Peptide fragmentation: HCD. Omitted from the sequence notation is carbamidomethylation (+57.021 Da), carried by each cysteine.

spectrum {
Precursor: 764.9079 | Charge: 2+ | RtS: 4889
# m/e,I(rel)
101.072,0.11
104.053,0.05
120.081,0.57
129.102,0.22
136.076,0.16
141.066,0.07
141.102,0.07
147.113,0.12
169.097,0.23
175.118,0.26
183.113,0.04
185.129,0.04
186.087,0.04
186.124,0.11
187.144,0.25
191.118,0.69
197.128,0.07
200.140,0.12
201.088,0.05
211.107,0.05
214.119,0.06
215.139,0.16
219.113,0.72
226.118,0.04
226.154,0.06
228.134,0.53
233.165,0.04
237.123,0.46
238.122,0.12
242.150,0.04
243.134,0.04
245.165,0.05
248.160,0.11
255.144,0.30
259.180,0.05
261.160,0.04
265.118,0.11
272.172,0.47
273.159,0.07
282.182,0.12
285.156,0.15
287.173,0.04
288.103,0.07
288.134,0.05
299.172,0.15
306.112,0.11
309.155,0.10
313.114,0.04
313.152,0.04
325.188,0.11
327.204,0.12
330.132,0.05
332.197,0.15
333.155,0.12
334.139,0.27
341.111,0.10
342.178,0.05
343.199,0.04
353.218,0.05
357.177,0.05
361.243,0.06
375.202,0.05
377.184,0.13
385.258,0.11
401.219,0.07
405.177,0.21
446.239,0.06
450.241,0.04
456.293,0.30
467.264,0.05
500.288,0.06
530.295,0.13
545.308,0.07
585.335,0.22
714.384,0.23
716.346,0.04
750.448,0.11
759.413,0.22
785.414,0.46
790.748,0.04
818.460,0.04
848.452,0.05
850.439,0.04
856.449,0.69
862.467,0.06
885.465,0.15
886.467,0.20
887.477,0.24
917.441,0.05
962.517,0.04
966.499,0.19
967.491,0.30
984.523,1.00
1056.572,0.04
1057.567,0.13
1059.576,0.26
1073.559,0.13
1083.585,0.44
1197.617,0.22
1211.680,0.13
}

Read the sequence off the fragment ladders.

The neutral mass calculated from the precursor m/z 764.9079 and charge 2+ is 1527.801 Da.

y ladder, read from the C-terminal end, beginning with water plus a proton (19.018):
y1 175.118: +156.100 = R
y2 272.172: +97.054 = P
y3 385.258: +113.086 = L/I
y4 456.293: +71.035 = A
y5 585.335: +129.042 = E
y6 714.384: +129.049 = E
y7 785.414: +71.030 = A
y8 856.449: +71.035 = A
y10 1083.585: +227.136 = a gap, perhaps A + R, or L/I + N, or Q + V
y11 1197.617: +114.032 = N
Taking the last y ion from MH+ leaves 331.19 = residues not identified by this step

Series: b; read from: N-terminus; start: a proton (1.007):
b2 219.113: +218.106 = a gap, perhaps A + F
b3 332.197: +113.084 = L/I
b4 446.239: +114.042 = N
b5 545.308: +99.069 = V

b 545.308 plus y 856.449 differs from the neutral mass plus two protons by 128.06 = Q

These steps get as far as {218.106}LNVQAAEEALPR, leaving the gaps open. L = Leu or Ile.

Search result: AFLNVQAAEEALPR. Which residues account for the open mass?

Gap 218.106 -> AF (218.106)
The whole peptide comes to 1527.805 Da, against 1527.801 measured.

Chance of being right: 99%
What each peak is:
101.072  imm. Q
120.081  imm. F
175.118  y1
185.129  int. AL
186.124  int. NV-CO
191.118  a2
200.140  int. LN-CO
201.088  int. AE
214.119  int. NV
219.113  b2
228.134  int. LN
233.165  int. FL-CO
255.144  y2-NH3
261.160  int. FL
272.172  y2
282.182  int. ALP
299.172  int. VQA
327.204  int. LNV
330.132  int. AEE
332.197  b3
342.178  int. NVQ
375.202  int. FLN
385.258  y3
446.239  b4
456.293  y4
545.308  b5
585.335  y5
714.384  y6
785.414  y7
856.449  y8
966.499  y9-H2O
967.491  y9-NH3
1083.585  y10
1197.617  y11